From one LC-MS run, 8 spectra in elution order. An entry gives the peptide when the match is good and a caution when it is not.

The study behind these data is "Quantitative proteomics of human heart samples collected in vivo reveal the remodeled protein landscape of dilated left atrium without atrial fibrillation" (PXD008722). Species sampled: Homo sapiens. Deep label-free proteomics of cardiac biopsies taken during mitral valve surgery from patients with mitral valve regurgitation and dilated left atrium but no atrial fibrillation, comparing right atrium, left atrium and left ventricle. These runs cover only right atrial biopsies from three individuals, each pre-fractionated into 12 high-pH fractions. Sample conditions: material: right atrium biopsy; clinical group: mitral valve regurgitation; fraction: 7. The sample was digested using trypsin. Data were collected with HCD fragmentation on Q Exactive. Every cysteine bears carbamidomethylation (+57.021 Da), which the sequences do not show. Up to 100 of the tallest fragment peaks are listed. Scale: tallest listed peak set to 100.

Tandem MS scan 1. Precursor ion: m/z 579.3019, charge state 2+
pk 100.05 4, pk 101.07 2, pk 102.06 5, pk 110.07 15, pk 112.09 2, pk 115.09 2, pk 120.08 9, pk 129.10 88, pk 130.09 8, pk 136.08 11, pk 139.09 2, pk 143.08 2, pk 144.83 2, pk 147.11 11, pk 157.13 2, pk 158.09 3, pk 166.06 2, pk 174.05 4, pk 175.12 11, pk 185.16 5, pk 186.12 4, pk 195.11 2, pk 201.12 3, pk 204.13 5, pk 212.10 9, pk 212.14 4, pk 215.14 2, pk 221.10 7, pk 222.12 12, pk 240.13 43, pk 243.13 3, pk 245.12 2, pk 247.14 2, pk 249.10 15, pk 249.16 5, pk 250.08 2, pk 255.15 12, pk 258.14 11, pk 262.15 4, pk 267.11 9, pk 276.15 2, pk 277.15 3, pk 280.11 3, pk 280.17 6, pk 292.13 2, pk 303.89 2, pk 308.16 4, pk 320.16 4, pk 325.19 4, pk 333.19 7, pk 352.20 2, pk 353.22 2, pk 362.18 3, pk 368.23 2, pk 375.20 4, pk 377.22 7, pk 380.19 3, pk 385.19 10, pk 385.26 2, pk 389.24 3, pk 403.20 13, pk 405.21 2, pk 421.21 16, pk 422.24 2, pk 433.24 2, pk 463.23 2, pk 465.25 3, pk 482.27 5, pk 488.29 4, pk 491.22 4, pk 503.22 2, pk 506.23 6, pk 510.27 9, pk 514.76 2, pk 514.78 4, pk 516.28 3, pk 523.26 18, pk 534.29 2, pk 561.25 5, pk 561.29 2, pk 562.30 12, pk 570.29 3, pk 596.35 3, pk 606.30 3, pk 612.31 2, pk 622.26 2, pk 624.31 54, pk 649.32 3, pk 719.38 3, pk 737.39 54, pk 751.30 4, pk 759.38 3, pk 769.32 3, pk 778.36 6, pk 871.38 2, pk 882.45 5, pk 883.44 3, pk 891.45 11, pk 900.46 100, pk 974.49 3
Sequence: EKYLTW[Trp->Kynurenin]ASR, probable
Matched intensity: 49%
Peak annotations:
- a1, 102.06
- R-NH3 immonium, 112.09
- Y immonium, 136.08
- y1-NH3, 158.09
- y1, 175.12
- internal LT, 215.14
- b2-H2O, 240.13
- y2-NH3, 245.12
- internal YL-CO, 249.16
- b2, 258.14
- y2, 262.15
- internal YL, 277.15
- internal TW[Trp->Kynurenin], 292.13
- y3, 333.19
- b3-H2O, 403.20
- internal LTW[Trp->Kynurenin], 405.21
- b3, 421.21
- y4-NH3, 506.23
- y8(2+), 514.78
- b4-H2O, 516.28
- y4, 523.26
- b4, 534.29
- prec-H2O(2+), 570.29
- y5-H2O, 606.30
- y5, 624.31
- y6-H2O, 719.38
- y6, 737.39
- y7-H2O, 882.45
- y7-NH3, 883.44
- y7, 900.46

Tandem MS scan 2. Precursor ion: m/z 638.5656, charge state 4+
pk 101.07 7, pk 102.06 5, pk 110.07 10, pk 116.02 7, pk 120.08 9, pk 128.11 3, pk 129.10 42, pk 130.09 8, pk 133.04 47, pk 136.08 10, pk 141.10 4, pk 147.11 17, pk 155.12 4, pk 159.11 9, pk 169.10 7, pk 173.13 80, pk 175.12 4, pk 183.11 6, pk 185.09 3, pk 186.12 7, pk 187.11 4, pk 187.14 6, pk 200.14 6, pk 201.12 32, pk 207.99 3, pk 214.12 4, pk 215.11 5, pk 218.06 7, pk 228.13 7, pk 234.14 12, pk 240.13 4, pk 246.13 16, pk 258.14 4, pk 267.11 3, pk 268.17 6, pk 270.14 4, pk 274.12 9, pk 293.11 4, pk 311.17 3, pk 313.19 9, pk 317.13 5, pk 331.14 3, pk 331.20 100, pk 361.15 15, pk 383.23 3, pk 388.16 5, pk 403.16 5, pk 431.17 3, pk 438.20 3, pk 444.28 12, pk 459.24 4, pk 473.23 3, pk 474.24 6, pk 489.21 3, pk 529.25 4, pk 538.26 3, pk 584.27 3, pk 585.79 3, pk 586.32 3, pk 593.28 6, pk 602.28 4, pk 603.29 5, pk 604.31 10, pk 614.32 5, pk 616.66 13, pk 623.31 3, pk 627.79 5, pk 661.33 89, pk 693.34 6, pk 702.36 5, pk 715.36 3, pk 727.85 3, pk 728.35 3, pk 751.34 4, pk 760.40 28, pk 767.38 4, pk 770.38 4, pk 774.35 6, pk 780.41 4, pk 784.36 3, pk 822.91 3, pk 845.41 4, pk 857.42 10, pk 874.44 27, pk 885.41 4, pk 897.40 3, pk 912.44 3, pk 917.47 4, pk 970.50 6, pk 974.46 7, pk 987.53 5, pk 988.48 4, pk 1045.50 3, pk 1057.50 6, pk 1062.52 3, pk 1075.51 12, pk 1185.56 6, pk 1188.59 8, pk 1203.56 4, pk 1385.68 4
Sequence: TVCIEKNETLGGTCLNVGCIPSK as its M+1 isotope, secure
Matched intensity: 75%
Peak annotations:
- E immonium, 102.06
- y1-H2O, 129.10
- y1-NH3, 130.09
- C(cam) immonium, 133.04
- y1, 147.11
- a2, 173.13
- b2-H2O, 183.11
- internal PS, 185.09
- internal NV-CO, 186.12
- internal LN-CO, 200.14
- b2, 201.12
- internal NV, 214.12
- internal GC, 218.06
- internal LN, 228.13
- y2, 234.14
- internal EK-H2O, 240.13
- internal CI-CO, 246.13
- internal EK, 258.14
- internal CI, 274.12
- y3-H2O, 313.19
- internal VGC, 317.13
- internal GCI, 331.14
- y3, 331.20
- b3, 361.15
- internal CLN, 388.16
- internal CIE, 403.16
- internal NVGC, 431.17
- y4, 444.28
- internal KNET, 473.23
- b4, 474.24
- internal TCLN, 489.21
- b9-H2O(2+), 529.25
- b9(2+), 538.26
- b10-H2O(2+), 585.79
- b5, 603.29
- y5, 604.31
- b11(2+), 623.31
- y6, 661.33
- b13-H2O(2+), 693.34
- y7, 760.40
- b7, 845.41
- y8-NH3, 857.42
- y8, 874.44
- y9-NH3, 970.50
- b8, 974.46
- y9, 987.53
- b9-H2O, 1057.50
- b9, 1075.51
- b10, 1188.59
- b13-H2O, 1385.68

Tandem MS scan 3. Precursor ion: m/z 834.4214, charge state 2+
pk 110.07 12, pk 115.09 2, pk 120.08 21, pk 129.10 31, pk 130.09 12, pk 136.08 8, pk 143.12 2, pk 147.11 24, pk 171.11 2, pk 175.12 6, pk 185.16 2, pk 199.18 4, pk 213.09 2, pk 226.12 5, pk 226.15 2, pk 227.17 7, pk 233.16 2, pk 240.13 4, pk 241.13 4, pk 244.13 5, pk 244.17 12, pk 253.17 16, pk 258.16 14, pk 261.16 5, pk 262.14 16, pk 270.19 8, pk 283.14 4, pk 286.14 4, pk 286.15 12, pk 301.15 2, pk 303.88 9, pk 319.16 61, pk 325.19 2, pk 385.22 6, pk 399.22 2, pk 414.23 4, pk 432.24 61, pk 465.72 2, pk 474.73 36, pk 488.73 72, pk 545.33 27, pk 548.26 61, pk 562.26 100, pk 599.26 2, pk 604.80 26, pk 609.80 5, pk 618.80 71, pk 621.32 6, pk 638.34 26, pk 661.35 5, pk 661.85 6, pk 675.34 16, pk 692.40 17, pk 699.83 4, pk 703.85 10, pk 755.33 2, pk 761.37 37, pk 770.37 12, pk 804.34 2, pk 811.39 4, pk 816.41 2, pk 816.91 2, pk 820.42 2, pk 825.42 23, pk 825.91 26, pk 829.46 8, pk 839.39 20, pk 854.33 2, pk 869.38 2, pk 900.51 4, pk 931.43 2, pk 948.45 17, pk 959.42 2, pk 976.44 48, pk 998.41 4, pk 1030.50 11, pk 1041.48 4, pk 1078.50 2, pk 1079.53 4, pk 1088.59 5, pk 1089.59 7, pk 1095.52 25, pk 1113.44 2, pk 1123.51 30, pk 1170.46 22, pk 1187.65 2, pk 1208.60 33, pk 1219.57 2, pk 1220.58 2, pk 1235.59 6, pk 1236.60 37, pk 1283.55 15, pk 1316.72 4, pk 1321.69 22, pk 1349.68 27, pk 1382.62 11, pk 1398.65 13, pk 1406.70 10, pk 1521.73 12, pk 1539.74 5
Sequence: LRYGMW[Dioxidation]HFLLGDK, probable
Matched intensity: 74%
Peak annotations:
- H immonium, 110.07
- F immonium, 120.08
- y1-H2O, 129.10
- y1-NH3, 130.09
- Y immonium, 136.08
- internal LG-CO, 143.12
- y1, 147.11
- internal LG, 171.11
- internal LL-CO, 199.18
- internal LL, 227.17
- internal FL-CO, 233.16
- y2-H2O, 244.13
- b2-NH3, 253.17
- internal FL, 261.16
- y2, 262.14
- b2, 270.19
- internal LGD, 286.14
- y3-H2O, 301.15
- y3, 319.16
- internal LLGD, 399.22
- y4-H2O, 414.23
- y4, 432.24
- b7(2+), 488.73
- y5, 545.33
- b8(2+), 562.26
- b9-H2O(2+), 609.80
- b9(2+), 618.80
- b5, 621.32
- b10(2+), 675.34
- y6, 692.40
- y11(2+), 699.83
- b11(2+), 703.85
- b12(2+), 761.37
- a6, 811.39
- prec-H2O(2+), 825.42
- prec-NH3(2+), 825.91
- y7, 829.46
- b6, 839.39
- a7, 948.45
- b7-NH3, 959.42
- b7, 976.44
- y8-NH3, 1030.50
- a8, 1095.52
- b8, 1123.51
- a9, 1208.60
- b9-NH3, 1219.57
- b9-NH3 13C, 1220.58
- y10, 1235.59
- b9, 1236.60
- a10, 1321.69
- b10, 1349.68
- y11, 1398.65
- b11, 1406.70
- b12, 1521.73

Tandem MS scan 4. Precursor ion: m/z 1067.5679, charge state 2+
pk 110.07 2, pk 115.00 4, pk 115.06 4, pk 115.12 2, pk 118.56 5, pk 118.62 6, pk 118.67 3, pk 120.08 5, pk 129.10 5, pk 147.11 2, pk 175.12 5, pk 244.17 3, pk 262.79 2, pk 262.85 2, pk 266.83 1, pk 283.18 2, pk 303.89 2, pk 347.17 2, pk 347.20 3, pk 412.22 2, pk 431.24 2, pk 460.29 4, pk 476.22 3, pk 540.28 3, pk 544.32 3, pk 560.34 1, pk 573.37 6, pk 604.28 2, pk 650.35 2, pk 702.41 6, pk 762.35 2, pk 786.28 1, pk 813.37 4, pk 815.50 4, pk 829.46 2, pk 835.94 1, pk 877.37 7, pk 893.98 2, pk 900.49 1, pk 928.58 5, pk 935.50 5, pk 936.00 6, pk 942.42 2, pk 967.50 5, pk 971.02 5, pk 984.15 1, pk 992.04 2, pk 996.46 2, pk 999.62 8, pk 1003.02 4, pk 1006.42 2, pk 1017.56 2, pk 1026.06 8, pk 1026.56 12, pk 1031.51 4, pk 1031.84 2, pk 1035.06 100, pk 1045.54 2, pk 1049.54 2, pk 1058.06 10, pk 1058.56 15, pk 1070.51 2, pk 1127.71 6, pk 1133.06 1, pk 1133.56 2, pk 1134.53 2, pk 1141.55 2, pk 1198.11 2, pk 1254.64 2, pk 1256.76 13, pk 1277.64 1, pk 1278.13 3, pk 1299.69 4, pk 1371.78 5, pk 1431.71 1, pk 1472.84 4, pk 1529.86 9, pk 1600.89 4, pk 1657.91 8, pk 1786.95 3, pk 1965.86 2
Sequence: KAM[Oxidation]EGAGTDEKALIEILATR as its M+1 isotope, secure
Matched intensity: 70%
Peak annotations:
- y1, 175.12
- b3-CH4SO, 283.18
- b3, 347.17
- y3, 347.20
- b4-CH4SO, 412.22
- y4, 460.29
- b4, 476.22
- b6-CH4SO, 540.28
- y5, 573.37
- b6, 604.28
- y6, 702.41
- b8, 762.35
- b9-CH4SO, 813.37
- y7, 815.50
- y16(2+), 829.46
- b9, 877.37
- y8, 928.58
- y18-CH4SO(2+), 935.50
- y18-CH4SO(2+) 13C, 936.00
- b10-CH4SO, 942.42
- y18(2+), 967.50
- y19-CH4SO(2+), 971.02
- y9, 999.62
- y19(2+), 1003.02
- b10, 1006.42
- prec-CH4SO(2+), 1035.06
- prec-H2O(2+), 1058.06
- prec-NH3(2+), 1058.56
- b11-CH4SO, 1070.51
- y10, 1127.71
- b12-CH4SO, 1141.55
- b13-CH4SO, 1254.64
- y11, 1256.76
- y12, 1371.78
- b14, 1431.71
- y13, 1472.84
- y14, 1529.86
- y15, 1600.89
- y16, 1657.91

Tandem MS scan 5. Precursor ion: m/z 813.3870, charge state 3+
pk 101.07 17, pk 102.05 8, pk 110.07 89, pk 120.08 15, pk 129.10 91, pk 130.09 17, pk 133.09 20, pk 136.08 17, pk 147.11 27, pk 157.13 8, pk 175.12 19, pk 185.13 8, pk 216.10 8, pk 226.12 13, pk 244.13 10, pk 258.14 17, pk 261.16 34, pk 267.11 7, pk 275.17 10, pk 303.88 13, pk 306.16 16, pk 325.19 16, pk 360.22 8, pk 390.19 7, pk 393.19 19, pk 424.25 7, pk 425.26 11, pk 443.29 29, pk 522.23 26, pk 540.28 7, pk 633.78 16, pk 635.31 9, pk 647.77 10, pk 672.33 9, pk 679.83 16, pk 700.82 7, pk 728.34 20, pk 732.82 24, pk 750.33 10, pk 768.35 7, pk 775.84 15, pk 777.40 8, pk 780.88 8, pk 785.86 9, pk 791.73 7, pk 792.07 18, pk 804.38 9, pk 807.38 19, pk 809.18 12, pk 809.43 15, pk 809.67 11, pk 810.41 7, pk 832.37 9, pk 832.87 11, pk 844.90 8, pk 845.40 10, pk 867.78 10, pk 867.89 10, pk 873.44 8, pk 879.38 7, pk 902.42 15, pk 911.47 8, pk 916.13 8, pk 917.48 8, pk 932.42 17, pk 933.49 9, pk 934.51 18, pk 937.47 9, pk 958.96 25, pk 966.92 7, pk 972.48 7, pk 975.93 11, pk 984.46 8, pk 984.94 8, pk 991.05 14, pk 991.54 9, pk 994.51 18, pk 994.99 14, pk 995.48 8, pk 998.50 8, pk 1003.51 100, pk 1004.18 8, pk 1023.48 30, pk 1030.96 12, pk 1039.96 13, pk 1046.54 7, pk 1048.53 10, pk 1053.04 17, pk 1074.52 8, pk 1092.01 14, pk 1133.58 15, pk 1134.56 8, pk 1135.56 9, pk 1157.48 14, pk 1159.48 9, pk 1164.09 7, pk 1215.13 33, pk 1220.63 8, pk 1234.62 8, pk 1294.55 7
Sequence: [Formyl]-VQHELDEAEERADIAESQVNK, favoured
Peak annotations:
- Q immonium, 101.07
- E immonium, 102.05
- H immonium, 110.07
- y1-H2O, 129.10
- y1-NH3, 130.09
- y1, 147.11
- y2-NH3, 244.13
- y2, 261.16
- y3, 360.22
- b3, 393.19
- b4, 522.23
- b5, 635.31
- y19(3+), 728.34
- b6, 750.33
- b13(2+), 775.84
- prec-H2O(3+), 807.38
- b14(2+), 832.37
- b14(2+) 13C, 832.87
- y15(2+), 844.90
- y15(2+) 13C, 845.40
- b15(2+), 867.89
- b7, 879.38
- y16(2+), 902.42
- b16(2+), 932.42
- y17(2+), 958.96
- b17-H2O(2+), 966.92
- b17(2+), 975.93
- y9, 1003.51
- y18(2+), 1023.48
- b18-H2O(2+), 1030.96
- b18(2+), 1039.96
- y10, 1074.52
- y19(2+), 1092.01

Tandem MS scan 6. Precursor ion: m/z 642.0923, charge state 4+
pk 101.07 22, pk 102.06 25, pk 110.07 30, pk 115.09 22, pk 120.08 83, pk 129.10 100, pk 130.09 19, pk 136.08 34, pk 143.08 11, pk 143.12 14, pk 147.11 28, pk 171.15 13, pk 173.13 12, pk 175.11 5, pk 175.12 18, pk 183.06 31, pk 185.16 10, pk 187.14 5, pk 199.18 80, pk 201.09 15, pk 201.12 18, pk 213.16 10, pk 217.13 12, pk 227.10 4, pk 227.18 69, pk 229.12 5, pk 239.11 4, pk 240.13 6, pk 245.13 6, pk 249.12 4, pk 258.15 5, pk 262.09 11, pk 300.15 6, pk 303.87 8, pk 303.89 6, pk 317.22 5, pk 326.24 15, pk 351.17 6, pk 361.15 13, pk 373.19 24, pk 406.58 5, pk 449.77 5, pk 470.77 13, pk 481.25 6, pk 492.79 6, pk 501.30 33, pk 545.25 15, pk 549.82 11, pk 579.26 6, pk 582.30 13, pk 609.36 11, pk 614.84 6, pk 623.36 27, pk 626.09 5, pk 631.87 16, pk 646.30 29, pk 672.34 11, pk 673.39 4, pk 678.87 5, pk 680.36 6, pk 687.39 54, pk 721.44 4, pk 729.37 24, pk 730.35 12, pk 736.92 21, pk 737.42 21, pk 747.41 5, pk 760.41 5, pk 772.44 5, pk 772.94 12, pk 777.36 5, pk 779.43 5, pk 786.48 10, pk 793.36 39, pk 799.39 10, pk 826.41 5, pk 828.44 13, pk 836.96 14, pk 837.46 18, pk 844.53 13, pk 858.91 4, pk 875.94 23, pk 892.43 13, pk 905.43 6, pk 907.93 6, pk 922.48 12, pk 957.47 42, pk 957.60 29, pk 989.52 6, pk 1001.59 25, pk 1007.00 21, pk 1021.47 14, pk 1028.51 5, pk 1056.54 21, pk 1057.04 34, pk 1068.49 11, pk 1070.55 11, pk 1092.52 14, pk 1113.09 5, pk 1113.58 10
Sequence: KIQRFLSQPFQVAEVFTGHM[Oxidation]GK as its M+1 isotope, secure
Matched intensity: 51%
Peak annotations:
- Q immonium, 101.07
- E immonium, 102.06
- H immonium, 110.07
- F immonium, 120.08
- y1-H2O, 129.10
- y1-NH3, 130.09
- y1, 147.11
- internal VAE, 300.15
- y3, 351.17
- internal QPF, 373.19
- y5-CH4SO, 481.25
- b8-NH3(2+), 492.79
- b8(2+), 501.30
- y5, 545.25
- b9(2+), 549.82
- y6-CH4SO, 582.30
- b10-NH3(2+), 614.84
- b10(2+), 623.36
- y6, 646.30
- internal PFQVAE, 672.34
- b11-NH3(2+), 678.87
- b11(2+), 687.39
- y7-CH4SO, 729.37
- b12(2+), 736.92
- b12(2+) 13C, 737.42
- b13(2+), 772.44
- b13(2+) 13C, 772.94
- y7, 793.36
- b14-NH3(2+), 828.44
- b14(2+), 836.96
- b14(2+) 13C, 837.46
- y8, 892.43
- y9-CH4SO, 957.47
- b8, 1001.59
- y9, 1021.47
- y10-CH4SO, 1028.51
- y10, 1092.52

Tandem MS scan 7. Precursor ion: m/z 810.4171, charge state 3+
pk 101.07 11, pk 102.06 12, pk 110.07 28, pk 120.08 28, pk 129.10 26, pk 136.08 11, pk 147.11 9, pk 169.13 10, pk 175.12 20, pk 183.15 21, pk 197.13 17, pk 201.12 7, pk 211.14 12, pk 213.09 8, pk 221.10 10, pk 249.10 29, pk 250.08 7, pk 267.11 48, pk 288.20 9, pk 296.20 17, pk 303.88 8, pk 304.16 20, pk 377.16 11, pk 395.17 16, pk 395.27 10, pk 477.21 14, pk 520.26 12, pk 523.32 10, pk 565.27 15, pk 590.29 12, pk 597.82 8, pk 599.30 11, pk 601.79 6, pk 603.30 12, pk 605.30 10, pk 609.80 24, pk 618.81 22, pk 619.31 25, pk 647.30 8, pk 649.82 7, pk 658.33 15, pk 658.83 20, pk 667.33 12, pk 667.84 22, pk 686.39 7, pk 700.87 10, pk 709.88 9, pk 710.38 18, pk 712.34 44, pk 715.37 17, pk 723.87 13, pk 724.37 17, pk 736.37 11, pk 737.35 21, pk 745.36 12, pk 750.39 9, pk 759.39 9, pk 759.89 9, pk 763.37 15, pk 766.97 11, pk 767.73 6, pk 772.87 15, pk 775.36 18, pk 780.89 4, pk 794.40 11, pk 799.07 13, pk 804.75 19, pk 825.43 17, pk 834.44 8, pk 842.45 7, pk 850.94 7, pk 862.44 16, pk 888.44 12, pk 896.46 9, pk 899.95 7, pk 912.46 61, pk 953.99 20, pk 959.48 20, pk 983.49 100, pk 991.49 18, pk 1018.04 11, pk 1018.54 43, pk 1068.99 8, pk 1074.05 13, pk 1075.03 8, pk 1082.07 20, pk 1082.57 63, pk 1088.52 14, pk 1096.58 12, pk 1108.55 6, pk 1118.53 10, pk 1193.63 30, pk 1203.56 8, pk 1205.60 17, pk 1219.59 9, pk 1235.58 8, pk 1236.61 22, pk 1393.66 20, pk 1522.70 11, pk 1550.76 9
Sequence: EHQKGRPTSTNPIASIFAW[Dioxidation]TR, probable
Matched intensity: 51%
Peak annotations:
- Q immonium, 101.07
- a1, 102.06
- H immonium, 110.07
- F immonium, 120.08
- y1, 175.12
- internal PI-CO, 183.15
- internal SI, 201.12
- internal PI, 211.14
- b2-H2O, 249.10
- b2, 267.11
- b3-H2O, 377.16
- b3, 395.17
- y3-NH3, 477.21
- y4, 565.27
- b11-H2O(2+), 609.80
- b11(2+), 618.81
- b11(2+) 13C, 619.31
- b12-H2O(2+), 658.33
- b12-H2O(2+) 13C, 658.83
- b12(2+), 667.33
- y5, 712.34
- b13(2+), 723.87
- b13(2+) 13C, 724.37
- b14-H2O(2+), 750.39
- b14(2+), 759.39
- b14(2+) 13C, 759.89
- b15-NH3(2+), 794.40
- prec-NH3(3+), 804.75
- y6, 825.43
- b16-NH3(2+), 850.94
- y7, 912.46
- y17(2+), 953.99
- y8, 983.49
- y18(2+), 1018.04
- y19(2+), 1082.07
- y9, 1096.58
- y10, 1193.63
- b11-NH3, 1219.59
- b11, 1236.61

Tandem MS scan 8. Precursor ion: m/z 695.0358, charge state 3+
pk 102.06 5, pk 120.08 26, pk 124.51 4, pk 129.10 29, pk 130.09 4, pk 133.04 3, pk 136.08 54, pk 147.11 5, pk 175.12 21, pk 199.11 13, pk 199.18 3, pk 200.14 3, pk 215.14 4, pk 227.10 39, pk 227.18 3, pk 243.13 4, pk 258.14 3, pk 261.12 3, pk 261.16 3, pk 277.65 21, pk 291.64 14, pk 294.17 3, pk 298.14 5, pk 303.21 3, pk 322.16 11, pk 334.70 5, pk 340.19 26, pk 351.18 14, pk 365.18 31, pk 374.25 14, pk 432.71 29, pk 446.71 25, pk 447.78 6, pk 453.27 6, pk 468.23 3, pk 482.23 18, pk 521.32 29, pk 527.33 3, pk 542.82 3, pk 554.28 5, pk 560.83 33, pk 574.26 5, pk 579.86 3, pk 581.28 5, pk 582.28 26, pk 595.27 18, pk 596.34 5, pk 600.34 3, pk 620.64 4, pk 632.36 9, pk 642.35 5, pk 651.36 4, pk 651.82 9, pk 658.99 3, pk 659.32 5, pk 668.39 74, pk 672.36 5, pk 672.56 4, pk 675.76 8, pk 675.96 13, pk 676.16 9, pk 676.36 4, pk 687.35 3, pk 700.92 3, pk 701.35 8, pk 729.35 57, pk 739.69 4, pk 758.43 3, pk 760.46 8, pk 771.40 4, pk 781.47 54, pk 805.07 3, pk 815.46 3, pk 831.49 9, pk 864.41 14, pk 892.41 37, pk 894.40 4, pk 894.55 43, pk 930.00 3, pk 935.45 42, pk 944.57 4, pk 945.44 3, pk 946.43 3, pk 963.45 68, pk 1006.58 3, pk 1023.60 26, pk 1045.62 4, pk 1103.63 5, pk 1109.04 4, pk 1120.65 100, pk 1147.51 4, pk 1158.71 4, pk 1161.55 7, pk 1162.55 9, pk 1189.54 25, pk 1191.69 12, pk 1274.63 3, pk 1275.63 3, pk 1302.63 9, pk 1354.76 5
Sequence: [Formyl]-RHPYFYAPELLFFAKR, favoured
Peak annotations:
- E immonium, 102.06
- F immonium, 120.08
- Y immonium, 136.08
- y1, 175.12
- internal PE-CO, 199.11
- internal LL-CO, 199.18
- internal AK, 200.14
- internal EL-CO, 215.14
- internal PE, 227.10
- internal LL, 227.18
- internal EL, 243.13
- internal PY, 261.12
- y4(2+), 261.16
- b4(2+), 291.64
- a2, 294.17
- internal APE, 298.14
- y2, 303.21
- b2, 322.16
- y5(2+), 334.70
- internal PEL, 340.19
- b5(2+), 365.18
- y3, 374.25
- b6(2+), 446.71
- y7(2+), 447.78
- internal PELL, 453.27
- b7(2+), 482.23
- y4, 521.32
- a4, 554.28
- y9(2+), 560.83
- b4, 582.28
- b9(2+), 595.27
- y10(2+), 596.34
- internal PELLF, 600.34
- y5-NH3, 651.36
- b10(2+), 651.82
- y5, 668.39
- a5, 701.35
- b5, 729.35
- y6, 781.47
- a6, 864.41
- b6, 892.41
- y7, 894.55
- a7, 935.45
- b7-H2O, 945.44
- b7, 963.45
- y8, 1023.60
- y9-NH3, 1103.63
- y9, 1120.65
- a9, 1161.55
- a9 13C, 1162.55
- b9, 1189.54
- y10, 1191.69
- a10, 1274.63
- a10 13C, 1275.63
- b10, 1302.63
- y11, 1354.76